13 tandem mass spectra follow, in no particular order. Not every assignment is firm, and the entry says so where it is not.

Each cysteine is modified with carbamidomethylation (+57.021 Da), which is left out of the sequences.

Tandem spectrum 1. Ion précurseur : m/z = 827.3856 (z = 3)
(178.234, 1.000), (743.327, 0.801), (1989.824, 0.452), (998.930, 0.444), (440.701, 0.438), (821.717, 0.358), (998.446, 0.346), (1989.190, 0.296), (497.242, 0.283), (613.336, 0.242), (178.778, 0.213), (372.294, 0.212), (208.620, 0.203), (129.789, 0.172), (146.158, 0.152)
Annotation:
b_7+: 743.327
b_8++ +H: 440.701
b_9++ +L: 497.242
b_18++: 998.446
Top hit: ERDEAAAHLASMEHAFNDVHTK at M+1, tentative
Neutral mass: 2479.135 Da (M+1 peak)

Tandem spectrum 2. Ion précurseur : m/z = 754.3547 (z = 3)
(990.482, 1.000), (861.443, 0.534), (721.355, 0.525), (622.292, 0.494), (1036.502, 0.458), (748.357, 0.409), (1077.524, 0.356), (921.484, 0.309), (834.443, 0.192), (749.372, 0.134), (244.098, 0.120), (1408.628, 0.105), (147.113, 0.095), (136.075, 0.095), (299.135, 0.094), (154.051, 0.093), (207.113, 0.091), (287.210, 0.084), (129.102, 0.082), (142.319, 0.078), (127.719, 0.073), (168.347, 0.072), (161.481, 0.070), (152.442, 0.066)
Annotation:
y_1+ +K: 147.113
y_5+: 622.292
y_6+ +V: 721.355
y_7+ +L: 834.443
y_8+ +S: 921.484
y_9+ +N(deam): 1036.502
b_6+: 748.357
b_7+ +L: 861.443
b_8+ +E: 990.482
b_9+ +S: 1077.524
y_1-H2O+: 129.102
b_12-H2O+: 1408.628
a_2+: 207.113
imm Y: 136.075
Top hit: AYVREELESM(ox)N(deam)SLVTENMK at M+1, fairly confident
Formula: C94H154N24O36S2
Neutral mass: 2260.042 Da (M+1 peak)

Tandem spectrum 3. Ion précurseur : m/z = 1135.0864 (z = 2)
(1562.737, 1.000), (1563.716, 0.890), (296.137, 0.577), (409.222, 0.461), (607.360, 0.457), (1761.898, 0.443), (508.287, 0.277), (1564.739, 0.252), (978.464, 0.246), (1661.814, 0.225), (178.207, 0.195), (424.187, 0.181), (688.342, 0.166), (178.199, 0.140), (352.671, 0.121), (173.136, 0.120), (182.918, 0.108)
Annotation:
y_8+: 978.464
y_14+: 1562.737
y_15+ +V: 1661.814
b_3+ +GTH: 296.137
b_4+ +L: 409.222
b_5+ +V: 508.287
b_6+ +V: 607.360
Top hit: GTHLVVVPASTLDNWSSELSR at M+1, fairly confident
Formula: C99H158N28O33
Neutral mass: 2268.158 Da (M+1 peak)

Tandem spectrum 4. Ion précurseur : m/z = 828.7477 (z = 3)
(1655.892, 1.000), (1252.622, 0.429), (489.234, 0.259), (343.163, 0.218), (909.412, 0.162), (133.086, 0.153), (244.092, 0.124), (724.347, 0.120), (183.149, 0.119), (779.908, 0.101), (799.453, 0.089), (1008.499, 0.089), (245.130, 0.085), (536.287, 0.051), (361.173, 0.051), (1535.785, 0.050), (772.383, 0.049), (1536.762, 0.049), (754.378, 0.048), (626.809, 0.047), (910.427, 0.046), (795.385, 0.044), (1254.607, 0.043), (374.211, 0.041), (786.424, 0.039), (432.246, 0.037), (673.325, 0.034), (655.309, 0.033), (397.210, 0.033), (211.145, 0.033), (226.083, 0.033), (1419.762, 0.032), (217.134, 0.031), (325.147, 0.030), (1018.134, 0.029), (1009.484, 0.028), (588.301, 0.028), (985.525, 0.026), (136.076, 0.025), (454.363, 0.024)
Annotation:
y_4+: 536.287
y_6+ +GM: 724.347
y_7+ +A: 795.385
y_9+ +VN: 1008.499
y_11+ +PF: 1252.622
y_11++: 626.809
y_14+ +PSV: 1535.785
b_4+: 361.173
b_3-H2O+: 244.092
b_4-H2O+: 343.163
internal PLY: 374.211
internal PLYD: 489.234
internal PLYDPS: 673.325
imm Y: 136.076
Top hit: SSSVVPLYDPSVPFVNAGMNQFK at M+1, fairly confident
Formula: C113H171N27O34S
Neutral mass: 2483.221 Da (M+1 peak)

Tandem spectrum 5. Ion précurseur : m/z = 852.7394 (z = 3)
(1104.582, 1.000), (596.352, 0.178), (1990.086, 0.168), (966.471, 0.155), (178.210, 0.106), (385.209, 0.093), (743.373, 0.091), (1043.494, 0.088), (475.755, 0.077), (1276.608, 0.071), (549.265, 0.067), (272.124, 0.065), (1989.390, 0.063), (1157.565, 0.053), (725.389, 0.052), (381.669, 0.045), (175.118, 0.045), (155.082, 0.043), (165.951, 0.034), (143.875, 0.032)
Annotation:
y_1+ +R: 175.118
y_5+: 596.352
y_6+ +E: 725.389
y_8++ +PQ: 475.755
y_10+ +PG: 1104.582
internal PG: 155.082
Top hit: NSICSQMSNQLSTPGPQEPINPR at M+1, tentative
Neutral mass: 2555.196 Da (M+1 peak)

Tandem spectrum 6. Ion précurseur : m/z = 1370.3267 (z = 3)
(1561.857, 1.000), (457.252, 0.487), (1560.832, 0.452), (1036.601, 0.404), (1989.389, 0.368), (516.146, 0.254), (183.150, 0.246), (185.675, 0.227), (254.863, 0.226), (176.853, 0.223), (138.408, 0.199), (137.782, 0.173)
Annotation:
y_4+: 457.252
y_9+: 1036.601
y_14+: 1560.832
Top hit: SDSTLCLGCPPPDPFNM(ox)TLQDALPLADQPQLLQPNAR at M+2, tentative
Neutral mass: 4107.958 Da (M+2 peak)

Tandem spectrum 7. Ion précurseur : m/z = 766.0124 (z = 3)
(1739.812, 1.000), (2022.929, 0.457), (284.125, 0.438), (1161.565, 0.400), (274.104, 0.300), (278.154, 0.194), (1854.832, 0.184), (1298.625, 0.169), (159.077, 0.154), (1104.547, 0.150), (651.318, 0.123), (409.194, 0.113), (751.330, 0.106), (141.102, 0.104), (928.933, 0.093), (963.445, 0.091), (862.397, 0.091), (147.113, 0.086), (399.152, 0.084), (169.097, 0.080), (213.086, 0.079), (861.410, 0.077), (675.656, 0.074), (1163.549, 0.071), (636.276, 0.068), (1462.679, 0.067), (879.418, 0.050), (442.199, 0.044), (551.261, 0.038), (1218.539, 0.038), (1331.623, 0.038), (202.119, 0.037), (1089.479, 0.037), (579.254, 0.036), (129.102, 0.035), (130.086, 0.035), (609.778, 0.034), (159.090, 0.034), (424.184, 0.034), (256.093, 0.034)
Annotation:
y_1+ +K: 147.113
y_2+ +M: 278.154
y_3+ +M: 409.194
y_5+ +EL: 651.318
y_9+: 1104.547
y_10+ +G: 1161.565
y_11+ +H: 1298.625
y_15+: 1739.812
y_16+ +D: 1854.832
y_17++ +A: 963.445
y_18+ +P: 2022.929
b_2+ +TG: 159.077
b_3+ +D: 274.104
b_5+ +PA: 442.199
y_1-H2O+: 129.102
y_1-NH3+: 130.086
y_20-NH3++: 1089.479
b_3-H2O+: 256.093
b_5-H2O+: 424.184
internal PA-CO: 141.102
internal PA: 169.097
internal DP: 213.086
internal DPA: 284.125
internal DPAD: 399.152
internal PN(deam)TQH: 579.254
internal PN(deam)TQHG: 636.276
Top hit: TGDPADPN(deam)TQHGPQIDELMMK, fairly confident or TGDPADPNTQ(deam)HGPQIDELMMK, doubtful
Positional isomers that this scan does not fully resolve.
Formula: C95H150N26O36S2
Neutral mass: 2295.015 Da

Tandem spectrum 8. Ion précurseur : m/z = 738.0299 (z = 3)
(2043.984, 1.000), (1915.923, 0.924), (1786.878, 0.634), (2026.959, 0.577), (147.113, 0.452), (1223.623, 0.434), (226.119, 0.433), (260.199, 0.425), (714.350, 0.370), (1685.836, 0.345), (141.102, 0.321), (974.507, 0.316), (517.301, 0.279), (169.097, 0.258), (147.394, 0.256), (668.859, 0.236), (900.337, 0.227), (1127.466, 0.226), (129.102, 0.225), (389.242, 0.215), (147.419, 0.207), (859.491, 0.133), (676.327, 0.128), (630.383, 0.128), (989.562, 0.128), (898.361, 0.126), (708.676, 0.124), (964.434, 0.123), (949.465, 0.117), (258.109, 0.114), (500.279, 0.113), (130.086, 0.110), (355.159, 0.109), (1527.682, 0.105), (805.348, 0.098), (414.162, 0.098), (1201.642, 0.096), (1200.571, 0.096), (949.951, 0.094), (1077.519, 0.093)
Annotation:
y_1+ +K: 147.113
y_2+ +I: 260.199
y_3+ +E: 389.242
y_4+ +Q: 517.301
y_5+ +I: 630.383
y_7+ +TQ: 859.491
y_11+: 1223.623
y_12++ +I: 668.859
y_15+ +YAD: 1685.836
y_16+ +T: 1786.878
y_17+ +E: 1915.923
y_18+ +Q: 2043.984
y_19+++ +P: 714.350
b_2+ +AP: 169.097
y_1-H2O+: 129.102
y_1-NH3+: 130.086
y_4-NH3+: 500.279
y_17-H2O++: 949.465
y_17-NH3++: 949.951
y_18-NH3+: 2026.959
a_2+: 141.102
internal PQ: 226.119
internal QE: 258.109
internal PQE: 355.159
Top hit: APQETYADIGGLDTQIQEIK + a sodium ion in place of a proton (+21.982 Da) (site open), fairly confident
Neutral mass: 2211.068 Da

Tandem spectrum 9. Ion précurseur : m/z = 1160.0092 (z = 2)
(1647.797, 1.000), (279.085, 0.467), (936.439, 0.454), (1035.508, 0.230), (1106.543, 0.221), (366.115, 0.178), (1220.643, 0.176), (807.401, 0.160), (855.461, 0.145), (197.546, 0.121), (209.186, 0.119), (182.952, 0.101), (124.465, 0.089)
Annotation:
y_7+: 807.401
y_8+ +E: 936.439
y_9+ +V: 1035.508
y_10+ +A: 1106.543
y_15+: 1647.797
b_2+ +MM(ox): 279.085
b_3+ +S: 366.115
Top hit: MM(ox)SMSSPAMEIAVEGEEMTIK at M+1, tentative or M(ox)MSMSSPAMEIAVEGEEMTIK at M+1, tentative
Positional isomers that this scan does not fully resolve.
Neutral mass: 2318.004 Da (M+1 peak)

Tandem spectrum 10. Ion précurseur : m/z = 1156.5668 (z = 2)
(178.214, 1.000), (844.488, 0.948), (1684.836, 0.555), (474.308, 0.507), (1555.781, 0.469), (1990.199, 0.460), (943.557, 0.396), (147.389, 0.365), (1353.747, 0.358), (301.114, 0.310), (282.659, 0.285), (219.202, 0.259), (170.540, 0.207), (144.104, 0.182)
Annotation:
y_4+: 474.308
y_8+: 844.488
y_9+ +V: 943.557
y_12+ +CHL: 1353.747
y_14+ +SD: 1555.781
y_15+ +E: 1684.836
b_3+ +DGQ: 301.114
Top hit: DGQAAAIESDCHLVLAADVLSR at M+1, fairly confident
Formula: C96H159N29O35S
Neutral mass: 2311.119 Da (M+1 peak)

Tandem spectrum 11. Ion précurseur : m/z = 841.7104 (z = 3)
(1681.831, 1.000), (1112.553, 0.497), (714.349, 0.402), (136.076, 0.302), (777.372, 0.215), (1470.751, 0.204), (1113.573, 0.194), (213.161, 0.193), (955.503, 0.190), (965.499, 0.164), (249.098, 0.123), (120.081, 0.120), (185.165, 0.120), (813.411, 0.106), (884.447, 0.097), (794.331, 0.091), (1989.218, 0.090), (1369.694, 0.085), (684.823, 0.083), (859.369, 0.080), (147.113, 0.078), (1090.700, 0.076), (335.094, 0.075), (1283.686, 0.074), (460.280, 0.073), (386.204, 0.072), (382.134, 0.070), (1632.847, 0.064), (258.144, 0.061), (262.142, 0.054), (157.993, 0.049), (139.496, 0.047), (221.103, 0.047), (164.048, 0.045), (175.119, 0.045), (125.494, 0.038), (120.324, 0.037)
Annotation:
y_1+ +K: 147.113
y_5+: 714.349
y_6+ +V: 813.411
y_7+ +A: 884.447
y_8+ +A: 955.503
b_3+ +EHD: 382.134
b_7+: 794.331
y_2-NH3+: 258.144
y_3-H2O+: 386.204
b_2-H2O+: 249.098
imm F: 120.081
imm Y: 136.076
Top hit: EHDPSDITFYTNM(ox)AAVYFEQK at M+1, fairly confident
Formula: C113H160N26O38S
Neutral mass: 2522.109 Da (M+1 peak)

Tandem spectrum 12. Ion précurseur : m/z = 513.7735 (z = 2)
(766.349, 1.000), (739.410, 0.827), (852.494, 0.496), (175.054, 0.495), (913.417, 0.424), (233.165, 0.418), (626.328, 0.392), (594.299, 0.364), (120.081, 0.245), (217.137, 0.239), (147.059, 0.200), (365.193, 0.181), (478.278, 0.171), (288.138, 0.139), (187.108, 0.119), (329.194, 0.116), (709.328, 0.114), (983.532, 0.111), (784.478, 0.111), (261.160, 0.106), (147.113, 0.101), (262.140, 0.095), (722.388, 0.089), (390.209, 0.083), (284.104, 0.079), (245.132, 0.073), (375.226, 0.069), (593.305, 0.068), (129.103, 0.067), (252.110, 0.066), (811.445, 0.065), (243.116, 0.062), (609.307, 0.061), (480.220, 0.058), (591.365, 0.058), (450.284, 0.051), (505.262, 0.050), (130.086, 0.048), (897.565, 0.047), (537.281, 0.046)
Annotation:
y_1+ +K: 147.113
y_2+ +D: 262.140
y_3+ +I: 375.226
y_5+ +NH: 626.328
y_6+ +I: 739.410
y_7+ +I: 852.494
b_1+ +(carb)-M: 175.054
b_2+ +I: 288.138
y_1-H2O+: 129.103
y_1-NH3+: 130.086
y_6-NH3+: 722.388
a_1+: 147.059
precursor-NH3++: 505.262
internal NH: 252.110
internal INH: 365.193
internal IINH: 478.278
internal NHID: 480.220
Top hit: (carb)-MIINHIDK, fairly confident
Formula: C44H75N13O13S
Neutral mass: 1025.532 Da

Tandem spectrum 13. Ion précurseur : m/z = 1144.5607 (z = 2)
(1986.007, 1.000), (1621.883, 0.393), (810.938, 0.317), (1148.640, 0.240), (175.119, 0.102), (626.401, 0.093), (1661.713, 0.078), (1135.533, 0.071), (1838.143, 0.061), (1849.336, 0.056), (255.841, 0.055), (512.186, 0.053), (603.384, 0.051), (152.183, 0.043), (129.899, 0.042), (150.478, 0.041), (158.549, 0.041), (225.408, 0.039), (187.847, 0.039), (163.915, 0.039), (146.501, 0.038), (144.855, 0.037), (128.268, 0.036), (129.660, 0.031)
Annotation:
y_1+ +R: 175.119
y_6+: 626.401
y_11+: 1148.640
y_16++: 810.938
y_19+ +YSD: 1986.007
b_15+: 1661.713
precursor-NH3++: 1135.533
Top hit: WDYSDASASRPQAPEPALAVR at M+1, fairly confident
Formula: C100H151N29O33
Neutral mass: 2287.107 Da (M+1 peak)

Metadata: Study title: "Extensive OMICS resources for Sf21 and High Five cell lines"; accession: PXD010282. The study covers Spodoptera frugiperda and Trichoplusia ni. The protein sample was treated with trypsin for digestion. Multiply charged fragments may be listed at their singly charged m/z, since the data were charge-deconvoluted.